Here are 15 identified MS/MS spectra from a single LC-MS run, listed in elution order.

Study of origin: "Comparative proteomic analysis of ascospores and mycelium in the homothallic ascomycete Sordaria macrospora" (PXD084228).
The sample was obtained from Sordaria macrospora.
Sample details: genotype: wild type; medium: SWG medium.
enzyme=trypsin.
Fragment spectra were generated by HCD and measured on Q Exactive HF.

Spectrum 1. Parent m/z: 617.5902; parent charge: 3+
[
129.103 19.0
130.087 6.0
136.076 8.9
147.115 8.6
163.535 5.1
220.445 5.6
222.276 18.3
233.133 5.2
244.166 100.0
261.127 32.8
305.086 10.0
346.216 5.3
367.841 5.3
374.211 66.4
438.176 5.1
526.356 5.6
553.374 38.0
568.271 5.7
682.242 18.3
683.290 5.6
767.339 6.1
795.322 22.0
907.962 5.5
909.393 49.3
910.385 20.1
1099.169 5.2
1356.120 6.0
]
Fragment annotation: y1-H2O (129.103), y1-NH3 (130.087), imm(Y) (136.076), y1 (147.115), b5 (438.176), y5 (568.271), b7 (682.242), y6 (683.290), b8 (795.322), y8 (909.393)
Candidate: AGGHDEDLM[Oxidation]PEDNSGYK, very likely
Chemical formula: C75H111N21O32S | Mass error: +3.4 ppm | Bonds covered: 7 of 16 | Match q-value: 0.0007 | Protein match: Rho GDP-dissociation inhibitor (SMACR_04679, A0A8S8ZS16) | Position in protein: 2-18 | Taxon: Sordaria macrospora

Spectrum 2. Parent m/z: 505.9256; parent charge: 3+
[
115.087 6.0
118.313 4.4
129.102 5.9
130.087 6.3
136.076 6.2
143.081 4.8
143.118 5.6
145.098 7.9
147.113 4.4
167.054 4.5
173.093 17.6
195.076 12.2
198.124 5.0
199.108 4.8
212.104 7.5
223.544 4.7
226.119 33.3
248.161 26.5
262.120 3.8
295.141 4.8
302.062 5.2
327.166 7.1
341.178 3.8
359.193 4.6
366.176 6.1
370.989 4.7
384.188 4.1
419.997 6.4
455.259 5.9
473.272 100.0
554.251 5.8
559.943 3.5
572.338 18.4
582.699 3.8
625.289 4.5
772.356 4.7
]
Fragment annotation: y1-H2O (129.102), y1-NH3 (130.087), TA-CO internal (145.098), y1 (147.113), TA internal (173.093), b2-NH3 (195.076), PQ-CO internal (198.124), PT internal (199.108), b2 (212.104), PQ internal (226.119), y2 (248.161), b3-H2O (295.141), PQT internal (327.166), y3-NH3 (359.193), b4-H2O (366.176), b4 (384.188), y4-H2O (455.259), y4 (473.272), y5 (572.338), b7-H2O (625.289)
Candidate: NPTASTAETAVPQTK, near certain
Chemical formula: C63H106N18O25 | Mass error: -1.8 ppm | Bonds covered: 6 of 14 | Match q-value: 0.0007 | Protein match: Uncharacterized protein (SMACR_05460, A0A8S8ZPS1) | Position in protein: 55-69 | Taxon: Sordaria macrospora

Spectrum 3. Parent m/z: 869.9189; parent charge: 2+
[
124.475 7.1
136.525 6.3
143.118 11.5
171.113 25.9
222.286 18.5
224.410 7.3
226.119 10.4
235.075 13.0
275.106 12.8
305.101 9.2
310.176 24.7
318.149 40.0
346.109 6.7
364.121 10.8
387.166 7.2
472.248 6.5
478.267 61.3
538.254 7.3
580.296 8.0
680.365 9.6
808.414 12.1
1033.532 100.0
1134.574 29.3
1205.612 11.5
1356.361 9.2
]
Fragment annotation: a2 (143.118), b2 (171.113), PQ internal (226.119), M[Oxidation]S internal (235.075), y2 (310.176), b3 (318.149), b4-H2O (387.166), y4 (478.267), y6 (680.365), y8 (808.414), y10 (1033.532), y11 (1134.574), y12 (1205.612)
Candidate: AVM[Oxidation]SEATPQGATTPAYK, near certain
Chemical formula: C74H119N19O27S | Mass error: -0.6 ppm | Bonds covered: 9 of 16 | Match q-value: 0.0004 | Protein match: Dynein light chain (SMACR_06309, A0A8S9A3J0) | Position in protein: 4-20 | Taxon: Sordaria macrospora

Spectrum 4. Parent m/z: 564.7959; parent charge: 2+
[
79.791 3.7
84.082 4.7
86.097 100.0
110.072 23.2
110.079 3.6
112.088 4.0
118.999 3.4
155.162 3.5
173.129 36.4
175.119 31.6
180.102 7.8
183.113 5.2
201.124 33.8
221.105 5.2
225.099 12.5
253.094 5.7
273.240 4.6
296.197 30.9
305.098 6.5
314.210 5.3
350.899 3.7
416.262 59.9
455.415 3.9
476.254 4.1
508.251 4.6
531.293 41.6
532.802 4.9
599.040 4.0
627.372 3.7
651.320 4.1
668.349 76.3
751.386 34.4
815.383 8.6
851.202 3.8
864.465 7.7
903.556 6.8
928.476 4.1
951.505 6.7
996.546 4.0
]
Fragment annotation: imm(L/I) (86.097), imm(H) (110.072), imm(R-NH3) (112.088), a2 (173.129), y1 (175.119), b2-H2O (183.113), b2 (201.124), HD-CO internal (225.099), HD internal (253.094), b3-H2O (296.197), b3 (314.210), y4 (416.262), y9-CH4SO^2+ (476.254), y9^2+ (508.251), y5 (531.293), y6-NH3 (651.320), y6 (668.349), y7-CH4SO (751.386), y7 (815.383), y8-CH4SO (864.465), y8 (928.476), y9-CH4SO (951.505)
Candidate: ISLM[Oxidation]HDGLAR, near certain
Chemical formula: C47H81N15O15S | Mass error: +1.3 ppm | Bonds covered: 7 of 9 | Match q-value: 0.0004 | Protein match: 40S ribosomal protein S12 (SMACR_02194, A0A8S8ZUY9) | Position in protein: 40-49 | Taxon: Sordaria macrospora

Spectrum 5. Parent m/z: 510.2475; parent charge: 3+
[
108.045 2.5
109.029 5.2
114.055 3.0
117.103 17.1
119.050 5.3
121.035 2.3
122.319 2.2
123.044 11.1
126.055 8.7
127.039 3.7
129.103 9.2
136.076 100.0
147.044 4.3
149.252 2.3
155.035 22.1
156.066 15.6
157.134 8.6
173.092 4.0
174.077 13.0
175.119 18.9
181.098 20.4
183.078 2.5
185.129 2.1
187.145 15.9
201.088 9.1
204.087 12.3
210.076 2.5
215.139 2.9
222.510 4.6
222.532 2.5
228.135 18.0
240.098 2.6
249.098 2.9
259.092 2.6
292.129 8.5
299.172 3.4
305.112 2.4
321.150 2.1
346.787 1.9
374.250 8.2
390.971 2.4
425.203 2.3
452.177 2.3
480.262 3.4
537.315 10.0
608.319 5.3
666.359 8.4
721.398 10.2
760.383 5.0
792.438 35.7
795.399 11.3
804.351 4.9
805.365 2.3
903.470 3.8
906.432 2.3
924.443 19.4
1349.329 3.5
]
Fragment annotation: imm(Y) (136.076), y1 (175.119), b2 (292.129), y3 (374.250), y4 (537.315), y5 (666.359), y6 (795.399), y7-H2O (906.432), y7 (924.443)
Candidate: YQEAIEEEYAKR, near certain
Chemical formula: C67H101N17O24 | Mass error: +0.1 ppm | Bonds covered: 7 of 11 | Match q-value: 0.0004 | Protein match: RPEL repeat protein (SMACR_07386, A0A8S8ZGV9) | Position in protein: 106-117 | Taxon: Sordaria macrospora
Probable second peptide in the scan: VQALQAAYR/2 at m/z 510.29, with b2 (228.135), b3 (299.172), y5 (608.319), y6 (721.398), y7 (792.438)

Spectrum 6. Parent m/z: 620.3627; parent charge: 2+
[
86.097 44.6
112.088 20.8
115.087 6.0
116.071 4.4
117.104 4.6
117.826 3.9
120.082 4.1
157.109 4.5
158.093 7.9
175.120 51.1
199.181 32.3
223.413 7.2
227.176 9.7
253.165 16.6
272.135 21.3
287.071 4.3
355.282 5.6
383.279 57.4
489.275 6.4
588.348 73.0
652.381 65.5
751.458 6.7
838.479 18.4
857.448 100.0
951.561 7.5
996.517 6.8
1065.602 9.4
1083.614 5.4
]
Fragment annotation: imm(L/I) (86.097), imm(R-NH3) (112.088), y1-H2O (157.109), y1-NH3 (158.093), y1 (175.120), a2 (199.181), b2 (227.176), y2-NH3 (272.135), a3 (355.282), b3 (383.279), y4 (489.275), y5 (588.348), b6 (652.381), b7 (751.458), b8 (838.479), y8 (857.448), b9 (951.561), y9-NH3 (996.517), b10 (1065.602)
Candidate: ILRPGDVSINR, near certain
Chemical formula: C53H94N18O16 | Mass error: +1.1 ppm | Bonds covered: 7 of 10 | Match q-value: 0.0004 | Protein match: Cupin type-2 domain-containing protein (SMACR_00526, A0A8S9A5J4) | Position in protein: 128-138 | Taxon: Sordaria macrospora

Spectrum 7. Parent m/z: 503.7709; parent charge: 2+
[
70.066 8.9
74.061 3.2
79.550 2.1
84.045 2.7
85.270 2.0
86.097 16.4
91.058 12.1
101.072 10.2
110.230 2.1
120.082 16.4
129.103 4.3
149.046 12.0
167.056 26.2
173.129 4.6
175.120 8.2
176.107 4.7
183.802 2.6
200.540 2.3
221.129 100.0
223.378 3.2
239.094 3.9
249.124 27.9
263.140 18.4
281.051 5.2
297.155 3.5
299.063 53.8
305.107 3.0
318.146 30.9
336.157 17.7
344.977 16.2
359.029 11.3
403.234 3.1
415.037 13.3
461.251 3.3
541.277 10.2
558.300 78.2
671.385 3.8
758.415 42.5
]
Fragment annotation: imm(P) (70.066), a1 (74.061), imm(Q-NH3) (84.045), imm(L/I) (86.097), imm(Q) (101.072), imm(F) (120.082), y1 (175.120), a2 (221.129), b2 (249.124), PAQ internal (297.155), b3-H2O (318.146), b3 (336.157), y4 (461.251), y5-NH3 (541.277), y5 (558.300), y6 (671.385), y7 (758.415)
Candidate: TFSLPAQSR, near certain
Chemical formula: C44H71N13O14 | Mass error: +2.9 ppm | Bonds covered: 5 of 8 | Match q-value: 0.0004 | Protein match: Uncharacterized protein (SMACR_01967, A0A8S8ZPQ4) | Position in protein: 86-94 | Taxon: Sordaria macrospora

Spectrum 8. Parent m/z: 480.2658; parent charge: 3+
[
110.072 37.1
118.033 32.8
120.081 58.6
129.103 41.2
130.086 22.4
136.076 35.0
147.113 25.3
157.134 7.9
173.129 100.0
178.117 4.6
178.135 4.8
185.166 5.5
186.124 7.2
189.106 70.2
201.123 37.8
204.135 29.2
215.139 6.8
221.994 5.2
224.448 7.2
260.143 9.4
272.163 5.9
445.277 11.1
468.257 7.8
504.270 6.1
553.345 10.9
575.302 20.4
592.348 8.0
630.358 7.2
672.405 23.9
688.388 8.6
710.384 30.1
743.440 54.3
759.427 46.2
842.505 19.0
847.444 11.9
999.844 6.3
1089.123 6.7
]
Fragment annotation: imm(H) (110.072), imm(F) (120.081), y1-H2O (129.103), y1-NH3 (130.086), y1 (147.113), y2-H2O (186.124), y2 (204.135), a2 (215.139), y5 (445.277), VRPD internal (468.257), y6 (592.348), b6 (710.384), b7 (847.444)
Candidate: LEVRPDHFAGLGK, very likely
Chemical formula: C65H103N19O18 | Mass error: +1.9 ppm | Bonds covered: 5 of 12 | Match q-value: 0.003 | Protein match: YCII-related domain-containing protein (SMACR_05525, A0A8S8ZXJ2) | Position in protein: 93-105 | Taxon: Sordaria macrospora

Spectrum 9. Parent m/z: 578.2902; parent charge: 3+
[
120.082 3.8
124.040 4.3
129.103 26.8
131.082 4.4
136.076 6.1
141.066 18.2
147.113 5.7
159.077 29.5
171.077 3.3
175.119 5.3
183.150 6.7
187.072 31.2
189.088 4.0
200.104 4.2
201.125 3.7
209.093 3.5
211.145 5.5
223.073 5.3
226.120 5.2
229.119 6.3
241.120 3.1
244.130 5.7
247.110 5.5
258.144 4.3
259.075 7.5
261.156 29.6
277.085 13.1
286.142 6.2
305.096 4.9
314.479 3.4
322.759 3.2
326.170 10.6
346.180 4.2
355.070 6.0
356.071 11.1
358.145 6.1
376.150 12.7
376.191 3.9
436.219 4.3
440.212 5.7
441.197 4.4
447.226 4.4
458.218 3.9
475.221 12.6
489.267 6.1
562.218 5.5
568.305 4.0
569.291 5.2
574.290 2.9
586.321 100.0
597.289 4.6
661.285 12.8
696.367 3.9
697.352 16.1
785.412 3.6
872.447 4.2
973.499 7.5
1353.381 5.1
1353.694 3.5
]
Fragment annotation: y1-H2O (129.103), y2^2+ (131.082), y1 (147.113), a2 (159.077), TS-H2O internal (171.077), PL-CO internal (183.150), b2 (187.072), TS internal (189.088), AQ internal (200.104), VT internal (201.125), PL internal (211.145), QP internal (226.120), EV internal (229.119), y2-NH3 (244.130), M[Oxidation]V internal (247.110), a3 (258.144), EM[Oxidation]-H2O internal (259.075), y2 (261.156), EM[Oxidation] internal (277.085), b3 (286.142), PLD internal (326.170), M[Oxidation]VV internal (346.180), PLDN internal (440.212), M[Oxidation]VVT internal (447.226), VEM[Oxidation]V internal (475.221), y4 (489.267), b5 (562.218), y5-H2O (568.305), y5-NH3 (569.291), y5 (586.321), b6-CH4SO (597.289), b6 (661.285), y6-H2O (696.367), y6-NH3 (697.352), y7 (785.412), y8 (872.447), y9 (973.499)
Candidate: GEVEM[Oxidation]VVTSAQPLDNK, near certain
Chemical formula: C72H121N19O28S | Mass error: +8.0 ppm | Bonds covered: 11 of 15 | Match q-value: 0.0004 | Protein match: ATP synthase subunit 5, mitochondrial (SMACR_02347, A0A8S8ZVN6) | Position in protein: 141-156 | Taxon: Sordaria macrospora

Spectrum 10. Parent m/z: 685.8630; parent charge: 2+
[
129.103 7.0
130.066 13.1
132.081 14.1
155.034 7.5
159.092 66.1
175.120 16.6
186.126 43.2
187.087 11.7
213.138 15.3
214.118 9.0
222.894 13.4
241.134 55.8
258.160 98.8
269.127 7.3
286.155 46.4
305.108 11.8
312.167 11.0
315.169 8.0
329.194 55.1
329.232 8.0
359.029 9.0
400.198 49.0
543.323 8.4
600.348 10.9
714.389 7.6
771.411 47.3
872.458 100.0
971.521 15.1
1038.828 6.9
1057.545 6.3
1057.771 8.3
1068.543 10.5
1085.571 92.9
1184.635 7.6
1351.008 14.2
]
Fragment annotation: imm(W) (159.092), y1 (175.120), VN-CO internal (186.126), VN internal (214.118), a2 (258.160), b2 (286.155), y3-NH3 (312.167), NVT internal (315.169), y3 (329.194), b3 (400.198), y5 (543.323), y6 (600.348), y7 (714.389), y8 (771.411), y9 (872.458), y10 (971.521), y11-NH3 (1068.543), y11 (1085.571), y12 (1184.635)
Candidate: WVNVTGNGTLPGR, near certain
Chemical formula: C60H95N19O18 | Mass error: +0.9 ppm | Bonds covered: 10 of 12 | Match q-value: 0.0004

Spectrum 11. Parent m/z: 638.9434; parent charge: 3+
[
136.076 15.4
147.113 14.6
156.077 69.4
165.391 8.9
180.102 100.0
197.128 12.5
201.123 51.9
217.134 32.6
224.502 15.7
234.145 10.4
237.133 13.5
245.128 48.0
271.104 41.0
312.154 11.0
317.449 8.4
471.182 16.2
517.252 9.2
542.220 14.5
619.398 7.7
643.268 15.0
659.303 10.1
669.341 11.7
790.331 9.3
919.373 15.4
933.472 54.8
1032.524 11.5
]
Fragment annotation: imm(Y) (136.076), y1 (156.077), b2-CH4SO (197.128), y2 (271.104), b3-CH4SO (312.154), y4 (471.182), y5 (542.220), y6 (643.268), y7 (790.331), y8 (919.373)
Candidate: LM[Oxidation]DEEAYKEFTAAEDH, very likely
Chemical formula: C82H119N19O32S | Mass error: +4.9 ppm | Bonds covered: 7 of 15 | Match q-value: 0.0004 | Protein match: Glycine cleavage system H protein (SMACR_07976, A0A8S8ZPK6) | Position in protein: 154-169 | Taxon: Sordaria macrospora

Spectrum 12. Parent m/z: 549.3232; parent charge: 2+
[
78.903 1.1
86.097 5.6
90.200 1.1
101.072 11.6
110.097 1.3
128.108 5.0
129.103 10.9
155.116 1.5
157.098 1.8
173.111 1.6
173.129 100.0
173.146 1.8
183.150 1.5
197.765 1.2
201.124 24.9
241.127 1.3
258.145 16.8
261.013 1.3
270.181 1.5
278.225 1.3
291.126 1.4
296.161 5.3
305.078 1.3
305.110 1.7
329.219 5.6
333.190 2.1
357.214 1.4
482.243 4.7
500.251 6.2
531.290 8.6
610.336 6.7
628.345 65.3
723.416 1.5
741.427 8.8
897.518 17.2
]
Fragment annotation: imm(L/I) (86.097), y1-H2O (129.103), VG internal (157.098), a2 (173.129), b2 (201.124), b3 (258.145), GVL internal (270.181), PPT internal (296.161), a4 (329.219), y2 (333.190), b4 (357.214), y4 (531.290), y5-H2O (610.336), y5 (628.345), y6-H2O (723.416), y6 (741.427), y8 (897.518)
Candidate: TVGVLPPTWK, near certain
Chemical formula: C53H84N12O13 | Mass error: +3.4 ppm | Bonds covered: 6 of 9 | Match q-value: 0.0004 | Protein match: Small ribosomal subunit protein uS15 N-terminal domain-containing protein (SMACR_00420, A0A8S8ZUF8) | Position in protein: 131-140 | Taxon: Sordaria macrospora

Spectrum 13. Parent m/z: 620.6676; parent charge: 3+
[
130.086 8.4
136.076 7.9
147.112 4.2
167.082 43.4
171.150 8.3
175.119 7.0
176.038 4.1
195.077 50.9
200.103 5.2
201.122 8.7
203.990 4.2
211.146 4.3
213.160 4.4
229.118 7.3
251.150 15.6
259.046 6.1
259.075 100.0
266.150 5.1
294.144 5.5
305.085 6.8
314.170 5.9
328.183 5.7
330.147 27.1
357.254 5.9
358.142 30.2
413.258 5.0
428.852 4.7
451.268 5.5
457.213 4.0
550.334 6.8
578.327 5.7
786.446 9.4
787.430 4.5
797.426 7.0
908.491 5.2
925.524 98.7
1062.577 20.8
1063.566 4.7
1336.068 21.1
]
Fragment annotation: y1-NH3 (130.086), y1 (147.112), b2-CH4SO (195.077), IS internal (201.122), DI internal (229.118), LH internal (251.150), b2 (259.075), b3-CH4SO (294.144), VVD internal (314.170), a3 (330.147), b3 (358.142), b4 (457.213), y8-NH3 (908.491), y8 (925.524), y9 (1062.577)
Candidate: [Gln->pyro-Glu]-QM[Oxidation]VVDILHPNRPNISK, very likely
Chemical formula: C81H134N24O24S | Mass error: +4.6 ppm | Bonds covered: 6 of 15 | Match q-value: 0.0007 | Protein match: 40S ribosomal protein S24 (SMACR_06911, A0A8S8ZZP5) | Position in protein: 25-40 | Taxon: Sordaria macrospora

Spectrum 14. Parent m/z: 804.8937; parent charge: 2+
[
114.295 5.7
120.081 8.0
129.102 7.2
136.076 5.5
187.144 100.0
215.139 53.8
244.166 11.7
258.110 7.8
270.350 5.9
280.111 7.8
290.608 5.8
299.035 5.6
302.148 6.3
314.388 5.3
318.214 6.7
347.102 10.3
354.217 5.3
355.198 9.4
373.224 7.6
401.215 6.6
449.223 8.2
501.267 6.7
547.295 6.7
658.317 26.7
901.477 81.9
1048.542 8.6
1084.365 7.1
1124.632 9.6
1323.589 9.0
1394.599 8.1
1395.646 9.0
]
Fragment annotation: imm(F) (120.081), y1-H2O (129.102), a2 (187.144), b2 (215.139), y2 (244.166), EQ internal (258.110), FPG internal (302.148), ADC[Carbamidomethyl] internal (347.102), y3-NH3 (355.198), y4 (501.267), PGFVEQ internal (658.317), y8 (901.477), y9 (1048.542), y11 (1323.589)
Candidate: TLADC[Carbamidomethyl]FPGFVEQPK, very likely
Chemical formula: C73H109N17O22S | Mass error: +4.6 ppm | Bonds covered: 6 of 13 | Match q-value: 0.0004 | Protein match: DUF1909-domain-containing protein (SMACR_05761, A0A8S8ZRR1) | Position in protein: 66-79 | Taxon: Sordaria macrospora

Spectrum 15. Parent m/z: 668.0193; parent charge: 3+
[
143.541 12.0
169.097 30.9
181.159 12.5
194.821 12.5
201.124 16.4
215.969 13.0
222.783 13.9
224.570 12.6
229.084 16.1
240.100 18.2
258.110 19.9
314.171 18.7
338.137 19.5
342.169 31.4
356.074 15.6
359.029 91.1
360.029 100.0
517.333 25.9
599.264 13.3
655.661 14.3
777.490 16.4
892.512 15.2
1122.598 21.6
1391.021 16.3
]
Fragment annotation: b2 (229.084), a3 (314.171), b3 (342.169), y5 (517.333), b5 (599.264), y7 (777.490), y8 (892.512), y10 (1122.598)
Candidate: [Acetyl]-ADIQEPAITEDFLSAVLK, very likely
Chemical formula: C90H144N20O31 | Mass error: +2.7 ppm | Bonds covered: 7 of 17 | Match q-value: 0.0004 | Protein match: BolA-like protein (SMACR_06412, A0A8S8ZDF5) | Position in protein: 2-19 | Taxon: Sordaria macrospora